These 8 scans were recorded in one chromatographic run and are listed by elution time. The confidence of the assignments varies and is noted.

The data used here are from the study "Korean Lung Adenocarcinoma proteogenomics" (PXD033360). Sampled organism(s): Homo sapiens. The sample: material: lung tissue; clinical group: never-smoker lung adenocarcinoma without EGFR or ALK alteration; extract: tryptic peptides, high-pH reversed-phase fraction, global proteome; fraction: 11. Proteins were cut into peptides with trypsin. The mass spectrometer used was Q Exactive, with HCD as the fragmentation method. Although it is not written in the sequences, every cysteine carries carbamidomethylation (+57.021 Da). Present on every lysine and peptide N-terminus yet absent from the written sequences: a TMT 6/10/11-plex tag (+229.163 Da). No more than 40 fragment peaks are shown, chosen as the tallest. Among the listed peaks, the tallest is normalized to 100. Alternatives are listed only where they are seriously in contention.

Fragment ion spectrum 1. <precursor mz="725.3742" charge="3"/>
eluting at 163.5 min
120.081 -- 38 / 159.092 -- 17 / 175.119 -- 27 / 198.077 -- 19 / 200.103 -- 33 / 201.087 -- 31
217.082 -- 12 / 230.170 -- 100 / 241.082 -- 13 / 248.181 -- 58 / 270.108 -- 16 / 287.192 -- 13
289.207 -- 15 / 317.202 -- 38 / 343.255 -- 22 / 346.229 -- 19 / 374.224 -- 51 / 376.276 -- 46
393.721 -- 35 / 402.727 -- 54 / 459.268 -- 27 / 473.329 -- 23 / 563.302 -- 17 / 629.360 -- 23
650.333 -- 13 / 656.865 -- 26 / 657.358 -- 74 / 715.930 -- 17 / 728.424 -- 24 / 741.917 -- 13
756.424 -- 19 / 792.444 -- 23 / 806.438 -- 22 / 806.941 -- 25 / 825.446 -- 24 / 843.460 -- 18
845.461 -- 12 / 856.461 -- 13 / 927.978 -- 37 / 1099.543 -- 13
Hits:
#1 GSPWVSVVDRVAEQDTQA isolated at M+1	secure, 99%
Bonds covered: 9 of 17
Source protein: DNA-3-methyladenine glycosylase (MPG, P29372)
Labelled peaks:
120.081 -- 38 <?> / 159.092 -- 17 <imm W> / 175.119 -- 27 <?> / 198.077 -- 19 <?> / 200.103 -- 33 <y2-18> / 201.087 -- 31 <y2-17>
217.082 -- 12 <?> / 230.170 -- 100 <cleaved tag> / 241.082 -- 13 <?> / 248.181 -- 58 <?> / 270.108 -- 16 <?> / 287.192 -- 13 <b1>
289.207 -- 15 <?> / 317.202 -- 38 <?> / 343.255 -- 22 <?> / 346.229 -- 19 <a2> / 374.224 -- 51 <b2> / 376.276 -- 46 <?>
393.721 -- 35 <?> / 402.727 -- 54 <?> / 459.268 -- 27 <?> / 473.329 -- 23 <?> / 563.302 -- 17 <?> / 629.360 -- 23 <a4>
650.333 -- 13 <?> / 656.865 -- 26 <b10^2+> / 657.358 -- 74 <b4> / 715.930 -- 17 <?> / 728.424 -- 24 <?> / 741.917 -- 13 <b12^2+>
756.424 -- 19 <b5> / 792.444 -- 23 <?> / 806.438 -- 22 <b13^2+> / 806.941 -- 25 <b13^2+ iso1> / 825.446 -- 24 <b6-18> / 843.460 -- 18 <b6>
845.461 -- 12 <?> / 856.461 -- 13 <?> / 927.978 -- 37 <b15^2+> / 1099.543 -- 13 <?>

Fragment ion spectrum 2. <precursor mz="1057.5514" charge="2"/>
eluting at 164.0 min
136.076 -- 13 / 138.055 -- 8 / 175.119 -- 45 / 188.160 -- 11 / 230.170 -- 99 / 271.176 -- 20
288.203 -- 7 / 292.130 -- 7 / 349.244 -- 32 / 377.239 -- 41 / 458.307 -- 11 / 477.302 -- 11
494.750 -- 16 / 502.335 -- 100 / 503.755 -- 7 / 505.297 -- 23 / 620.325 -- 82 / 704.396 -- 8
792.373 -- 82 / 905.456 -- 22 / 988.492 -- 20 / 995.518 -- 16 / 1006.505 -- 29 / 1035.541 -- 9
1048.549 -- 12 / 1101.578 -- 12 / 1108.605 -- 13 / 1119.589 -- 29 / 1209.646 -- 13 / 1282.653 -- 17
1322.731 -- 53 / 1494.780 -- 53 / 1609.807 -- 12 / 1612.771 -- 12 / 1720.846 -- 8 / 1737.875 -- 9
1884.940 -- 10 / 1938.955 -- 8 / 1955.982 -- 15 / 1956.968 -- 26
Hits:
#1 FQDGDLTLYQSN[Deamidated]TILR	secure, 99%
Bonds covered: 12 of 15
Source protein: Glutathione S-transferase P (GSTP1, P09211)
Labelled peaks:
136.076 -- 13 <imm Y> / 138.055 -- 8 <?> / 175.119 -- 45 <y1> / 188.160 -- 11 <?> / 230.170 -- 99 <cleaved tag> / 271.176 -- 20 <y2-17>
288.203 -- 7 <y2> / 292.130 -- 7 <internal YQ> / 349.244 -- 32 <a1> / 377.239 -- 41 <b1> / 458.307 -- 11 <?> / 477.302 -- 11 <a2>
494.750 -- 16 <?> / 502.335 -- 100 <y4> / 503.755 -- 7 <?> / 505.297 -- 23 <b2> / 620.325 -- 82 <b3> / 704.396 -- 8 <y6>
792.373 -- 82 <b5> / 905.456 -- 22 <b6> / 988.492 -- 20 <b7-18> / 995.518 -- 16 <y8> / 1006.505 -- 29 <b7> / 1035.541 -- 9 <?>
1048.549 -- 12 <prec-18^2+> / 1101.578 -- 12 <b8-18> / 1108.605 -- 13 <y9> / 1119.589 -- 29 <b8> / 1209.646 -- 13 <y10> / 1282.653 -- 17 <b9>
1322.731 -- 53 <y11> / 1494.780 -- 53 <y13> / 1609.807 -- 12 <y14> / 1612.771 -- 12 <b12> / 1720.846 -- 8 <y15-17> / 1737.875 -- 9 <y15>
1884.940 -- 10 <?> / 1938.955 -- 8 <?> / 1955.982 -- 15 <?> / 1956.968 -- 26 <?>

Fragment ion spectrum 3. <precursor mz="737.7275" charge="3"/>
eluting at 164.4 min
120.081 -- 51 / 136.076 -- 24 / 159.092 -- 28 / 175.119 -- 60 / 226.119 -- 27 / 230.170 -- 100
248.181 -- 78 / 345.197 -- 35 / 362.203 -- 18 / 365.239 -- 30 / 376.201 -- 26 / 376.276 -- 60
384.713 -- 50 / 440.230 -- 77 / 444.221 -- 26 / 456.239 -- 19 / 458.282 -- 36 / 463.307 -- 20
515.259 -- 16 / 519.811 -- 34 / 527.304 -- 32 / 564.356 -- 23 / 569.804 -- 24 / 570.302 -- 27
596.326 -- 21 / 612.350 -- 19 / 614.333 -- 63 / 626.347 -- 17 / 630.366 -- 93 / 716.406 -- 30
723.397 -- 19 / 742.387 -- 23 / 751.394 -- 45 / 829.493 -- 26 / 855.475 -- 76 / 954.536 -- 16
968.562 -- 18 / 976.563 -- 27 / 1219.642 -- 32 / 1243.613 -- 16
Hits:
#1 DLS[Dehydrated]SHQLNEFLAQTLQR	favoured, 75%
#2 DLSS[Dehydrated]HQLNEFLAQTLQR	outside chance, 15%
Source protein: Leukotriene A-4 hydrolase (LTA4H, P09960)
Labelled peaks, assuming the first:
120.081 -- 51 <imm F> / 136.076 -- 24 <?> / 159.092 -- 28 <?> / 175.119 -- 60 <y1> / 226.119 -- 27 <?> / 230.170 -- 100 <cleaved tag>
248.181 -- 78 <?> / 345.197 -- 35 <b1> / 362.203 -- 18 <?> / 365.239 -- 30 <?> / 376.201 -- 26 <b5^2+> / 376.276 -- 60 <?>
384.713 -- 50 <?> / 440.230 -- 77 <b6^2+> / 444.221 -- 26 <?> / 456.239 -- 19 <?> / 458.282 -- 36 <b2> / 463.307 -- 20 <?>
515.259 -- 16 <?> / 519.811 -- 34 <?> / 527.304 -- 32 <b3> / 564.356 -- 23 <?> / 569.804 -- 24 <?> / 570.302 -- 27 <?>
596.326 -- 21 <b4-18> / 612.350 -- 19 <?> / 614.333 -- 63 <b4> / 626.347 -- 17 <?> / 630.366 -- 93 <?> / 716.406 -- 30 <y6>
723.397 -- 19 <a5> / 742.387 -- 23 <?> / 751.394 -- 45 <b5> / 829.493 -- 26 <y7> / 855.475 -- 76 <?> / 954.536 -- 16 <?>
968.562 -- 18 <?> / 976.563 -- 27 <y8> / 1219.642 -- 32 <y10> / 1243.613 -- 16 <?>

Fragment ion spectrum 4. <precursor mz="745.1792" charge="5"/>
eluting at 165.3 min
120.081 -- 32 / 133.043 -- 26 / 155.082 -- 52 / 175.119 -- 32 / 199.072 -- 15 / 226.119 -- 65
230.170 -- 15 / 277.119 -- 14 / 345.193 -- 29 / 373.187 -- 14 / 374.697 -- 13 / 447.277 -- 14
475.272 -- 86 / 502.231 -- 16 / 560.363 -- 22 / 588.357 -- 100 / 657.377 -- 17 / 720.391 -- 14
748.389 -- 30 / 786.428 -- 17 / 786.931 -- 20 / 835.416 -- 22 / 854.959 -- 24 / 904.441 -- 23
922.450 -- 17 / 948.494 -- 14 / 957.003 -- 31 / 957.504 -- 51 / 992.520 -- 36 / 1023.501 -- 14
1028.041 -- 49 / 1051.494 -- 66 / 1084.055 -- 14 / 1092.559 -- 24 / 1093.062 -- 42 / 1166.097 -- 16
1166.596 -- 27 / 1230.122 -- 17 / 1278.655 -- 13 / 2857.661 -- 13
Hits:
#1 SGTICSSELPGAFEAAGFHLNEHLYNMIIRR isolated at M+2	secure, 99%
Bonds covered: 16 of 30
Source protein: Calpain small subunit 1 (CAPNS1, P04632)
Labelled peaks:
120.081 -- 32 <imm F> / 133.043 -- 26 <imm C(cam)> / 155.082 -- 52 <internal PG> / 175.119 -- 32 <y1> / 199.072 -- 15 <?> / 226.119 -- 65 <internal PGA>
230.170 -- 15 <cleaved tag> / 277.119 -- 14 <internal FE> / 345.193 -- 29 <?> / 373.187 -- 14 <internal PGAF> / 374.697 -- 13 <?> / 447.277 -- 14 <a3>
475.272 -- 86 <b3> / 502.231 -- 16 <internal PGAFE> / 560.363 -- 22 <a4> / 588.357 -- 100 <b4> / 657.377 -- 17 <?> / 720.391 -- 14 <a5>
748.389 -- 30 <b5> / 786.428 -- 17 <y12^2+> / 786.931 -- 20 <y12^2+ iso1> / 835.416 -- 22 <b6> / 854.959 -- 24 <y13^2+> / 904.441 -- 23 <b7-18>
922.450 -- 17 <b7> / 948.494 -- 14 <?> / 957.003 -- 31 <y15^2+> / 957.504 -- 51 <y15^2+ iso1> / 992.520 -- 36 <y16^2+> / 1023.501 -- 14 <a8>
1028.041 -- 49 <y17^2+> / 1051.494 -- 66 <b8> / 1084.055 -- 14 <y18-17^2+> / 1092.559 -- 24 <y18^2+> / 1093.062 -- 42 <y18^2+ iso1> / 1166.097 -- 16 <y19^2+>
1166.596 -- 27 <y19^2+ iso1> / 1230.122 -- 17 <y21^2+> / 1278.655 -- 13 <y22^2+> / 2857.661 -- 13 <?>

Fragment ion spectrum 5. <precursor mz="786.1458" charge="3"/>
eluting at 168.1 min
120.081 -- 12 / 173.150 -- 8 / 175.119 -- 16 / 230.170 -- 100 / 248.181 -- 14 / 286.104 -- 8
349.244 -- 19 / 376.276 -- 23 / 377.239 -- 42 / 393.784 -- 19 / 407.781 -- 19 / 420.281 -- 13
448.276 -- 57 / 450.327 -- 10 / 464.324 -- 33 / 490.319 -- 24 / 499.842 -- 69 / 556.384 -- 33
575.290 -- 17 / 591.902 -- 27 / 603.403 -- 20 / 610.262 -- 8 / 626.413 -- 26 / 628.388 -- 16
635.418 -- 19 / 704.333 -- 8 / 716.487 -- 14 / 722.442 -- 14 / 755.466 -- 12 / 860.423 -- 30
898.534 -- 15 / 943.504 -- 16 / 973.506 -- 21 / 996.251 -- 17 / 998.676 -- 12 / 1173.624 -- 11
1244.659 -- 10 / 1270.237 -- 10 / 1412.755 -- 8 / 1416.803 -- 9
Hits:
#1 KGGILAIASLIGVEGGNATR isolated at M+1	secure, 99%
Bonds covered: 11 of 19
Source protein: Serine/threonine-protein kinase mTOR (MTOR, P42345)
Labelled peaks:
120.081 -- 12 <?> / 173.150 -- 8 <?> / 175.119 -- 16 <y1> / 230.170 -- 100 <cleaved tag> / 248.181 -- 14 <?> / 286.104 -- 8 <?>
349.244 -- 19 <?> / 376.276 -- 23 <?> / 377.239 -- 42 <?> / 393.784 -- 19 <?> / 407.781 -- 19 <b4^2+> / 420.281 -- 13 <?>
448.276 -- 57 <?> / 450.327 -- 10 <?> / 464.324 -- 33 <b5^2+> / 490.319 -- 24 <?> / 499.842 -- 69 <b6^2+> / 556.384 -- 33 <b7^2+>
575.290 -- 17 <y6> / 591.902 -- 27 <b8^2+> / 603.403 -- 20 <?> / 610.262 -- 8 <?> / 626.413 -- 26 <b9-18^2+> / 628.388 -- 16 <?>
635.418 -- 19 <b9^2+> / 704.333 -- 8 <y7> / 716.487 -- 14 <?> / 722.442 -- 14 <?> / 755.466 -- 12 <?> / 860.423 -- 30 <y9>
898.534 -- 15 <?> / 943.504 -- 16 <?> / 973.506 -- 21 <y10> / 996.251 -- 17 <?> / 998.676 -- 12 <b6> / 1173.624 -- 11 <y12>
1244.659 -- 10 <y13> / 1270.237 -- 10 <?> / 1412.755 -- 8 <?> / 1416.803 -- 9 <?>

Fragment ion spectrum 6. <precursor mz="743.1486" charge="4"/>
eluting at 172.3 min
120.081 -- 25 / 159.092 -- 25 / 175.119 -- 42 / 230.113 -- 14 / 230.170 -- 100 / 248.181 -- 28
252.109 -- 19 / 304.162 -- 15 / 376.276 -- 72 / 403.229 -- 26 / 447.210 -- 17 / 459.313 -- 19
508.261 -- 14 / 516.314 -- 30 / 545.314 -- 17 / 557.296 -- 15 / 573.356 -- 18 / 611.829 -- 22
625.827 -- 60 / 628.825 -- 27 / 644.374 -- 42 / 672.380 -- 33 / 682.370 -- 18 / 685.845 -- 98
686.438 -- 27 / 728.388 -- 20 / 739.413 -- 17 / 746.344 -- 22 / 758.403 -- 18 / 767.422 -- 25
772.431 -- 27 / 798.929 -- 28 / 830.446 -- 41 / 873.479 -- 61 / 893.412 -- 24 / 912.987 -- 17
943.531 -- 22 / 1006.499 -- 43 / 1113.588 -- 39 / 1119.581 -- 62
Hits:
#1 QCNNFLLHNLILDTGITQQLVER isolated at M+1	probable, 90%
Bonds covered: 15 of 22
Source protein: Voltage-dependent calcium channel subunit alpha-2/delta-2 (CACNA2D2, Q9NY47)
Labelled peaks:
120.081 -- 25 <imm F> / 159.092 -- 25 <?> / 175.119 -- 42 <y1> / 230.113 -- 14 <internal TQ> / 230.170 -- 100 <cleaved tag> / 248.181 -- 28 <?>
252.109 -- 19 <internal HN> / 304.162 -- 15 <y2> / 376.276 -- 72 <?> / 403.229 -- 26 <y3> / 447.210 -- 17 <?> / 459.313 -- 19 <?>
508.261 -- 14 <?> / 516.314 -- 30 <y4> / 545.314 -- 17 <?> / 557.296 -- 15 <?> / 573.356 -- 18 <?> / 611.829 -- 22 <?>
625.827 -- 60 <?> / 628.825 -- 27 <b8^2+> / 644.374 -- 42 <y5> / 672.380 -- 33 <?> / 682.370 -- 18 <?> / 685.845 -- 98 <b9^2+>
686.438 -- 27 <?> / 728.388 -- 20 <?> / 739.413 -- 17 <?> / 746.344 -- 22 <b4> / 758.403 -- 18 <?> / 767.422 -- 25 <?>
772.431 -- 27 <y6> / 798.929 -- 28 <b11^2+> / 830.446 -- 41 <?> / 873.479 -- 61 <y7> / 893.412 -- 24 <b5> / 912.987 -- 17 <b13^2+>
943.531 -- 22 <?> / 1006.499 -- 43 <b6> / 1113.588 -- 39 <?> / 1119.581 -- 62 <b7>

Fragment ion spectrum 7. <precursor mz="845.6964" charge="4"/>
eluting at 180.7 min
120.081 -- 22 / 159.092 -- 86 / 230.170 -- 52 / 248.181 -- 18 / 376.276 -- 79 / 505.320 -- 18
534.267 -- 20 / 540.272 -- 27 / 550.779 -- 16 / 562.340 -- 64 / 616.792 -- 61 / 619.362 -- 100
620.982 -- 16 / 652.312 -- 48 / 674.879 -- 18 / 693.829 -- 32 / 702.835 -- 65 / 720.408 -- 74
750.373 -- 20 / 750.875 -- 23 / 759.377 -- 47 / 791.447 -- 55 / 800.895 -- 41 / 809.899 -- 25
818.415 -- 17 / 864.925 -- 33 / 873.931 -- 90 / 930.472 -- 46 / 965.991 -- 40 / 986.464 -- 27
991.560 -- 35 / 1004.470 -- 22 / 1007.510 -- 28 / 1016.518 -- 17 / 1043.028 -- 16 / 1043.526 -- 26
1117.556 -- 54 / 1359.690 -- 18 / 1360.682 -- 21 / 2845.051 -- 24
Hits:
#1 RMQDLDEDATLTQLATAWVSLATGGEK isolated at M+1	secure, 99%
Bonds covered: 17 of 26
Source protein: Coatomer subunit epsilon (COPE, O14579)
Labelled peaks:
120.081 -- 22 <?> / 159.092 -- 86 <imm W> / 230.170 -- 52 <cleaved tag> / 248.181 -- 18 <?> / 376.276 -- 79 <y1> / 505.320 -- 18 <y2>
534.267 -- 20 <?> / 540.272 -- 27 <?> / 550.779 -- 16 <?> / 562.340 -- 64 <y3> / 616.792 -- 61 <b8^2+> / 619.362 -- 100 <y4>
620.982 -- 16 <?> / 652.312 -- 48 <b9^2+> / 674.879 -- 18 <?> / 693.829 -- 32 <b10-18^2+> / 702.835 -- 65 <b10^2+> / 720.408 -- 74 <y5>
750.373 -- 20 <b11-18^2+> / 750.875 -- 23 <b11-18^2+ iso1> / 759.377 -- 47 <b11^2+> / 791.447 -- 55 <y6> / 800.895 -- 41 <b12-18^2+> / 809.899 -- 25 <b12^2+>
818.415 -- 17 <?> / 864.925 -- 33 <b13-18^2+> / 873.931 -- 90 <b13^2+> / 930.472 -- 46 <b14^2+> / 965.991 -- 40 <b15^2+> / 986.464 -- 27 <?>
991.560 -- 35 <y8> / 1004.470 -- 22 <?> / 1007.510 -- 28 <b16-18^2+> / 1016.518 -- 17 <b16^2+> / 1043.028 -- 16 <b17-18^2+> / 1043.526 -- 26 <b17-17^2+>
1117.556 -- 54 <b7> / 1359.690 -- 18 <?> / 1360.682 -- 21 <?> / 2845.051 -- 24 <?>

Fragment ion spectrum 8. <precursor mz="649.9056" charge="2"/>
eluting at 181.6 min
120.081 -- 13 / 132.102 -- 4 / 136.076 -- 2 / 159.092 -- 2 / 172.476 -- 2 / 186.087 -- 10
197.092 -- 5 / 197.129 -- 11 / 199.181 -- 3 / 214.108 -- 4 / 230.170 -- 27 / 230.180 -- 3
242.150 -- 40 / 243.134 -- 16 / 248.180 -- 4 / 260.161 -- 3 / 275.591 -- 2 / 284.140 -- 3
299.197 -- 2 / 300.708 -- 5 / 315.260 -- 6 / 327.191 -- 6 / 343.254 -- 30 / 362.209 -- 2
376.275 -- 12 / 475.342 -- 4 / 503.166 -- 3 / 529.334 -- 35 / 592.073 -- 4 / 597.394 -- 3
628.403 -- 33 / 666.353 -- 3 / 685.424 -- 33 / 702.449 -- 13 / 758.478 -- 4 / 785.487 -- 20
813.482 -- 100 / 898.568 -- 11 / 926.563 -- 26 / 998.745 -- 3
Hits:
#1 LWVGQLLQL	secure, 99%
Bonds covered: 8 of 8
Source protein: [F-actin]-monooxygenase MICAL1 (MICAL1, Q8TDZ2)
Termini: one end was not made by the enzyme
Labelled peaks:
120.081 -- 13 <?> / 132.102 -- 4 <y1> / 136.076 -- 2 <?> / 159.092 -- 2 <imm W> / 172.476 -- 2 <?> / 186.087 -- 10 <internal GQ>
197.092 -- 5 <?> / 197.129 -- 11 <?> / 199.181 -- 3 <?> / 214.108 -- 4 <?> / 230.170 -- 27 <cleaved tag> / 230.180 -- 3 <?>
242.150 -- 40 <y2-18> / 243.134 -- 16 <y2-17> / 248.180 -- 4 <?> / 260.161 -- 3 <y2> / 275.591 -- 2 <?> / 284.140 -- 3 <?>
299.197 -- 2 <?> / 300.708 -- 5 <?> / 315.260 -- 6 <a1> / 327.191 -- 6 <?> / 343.254 -- 30 <b1> / 362.209 -- 2 <?>
376.275 -- 12 <?> / 475.342 -- 4 <?> / 503.166 -- 3 <?> / 529.334 -- 35 <b2> / 592.073 -- 4 <?> / 597.394 -- 3 <?>
628.403 -- 33 <b3> / 666.353 -- 3 <?> / 685.424 -- 33 <b4> / 702.449 -- 13 <?> / 758.478 -- 4 <?> / 785.487 -- 20 <a5>
813.482 -- 100 <b5> / 898.568 -- 11 <a6> / 926.563 -- 26 <b6> / 998.745 -- 3 <?>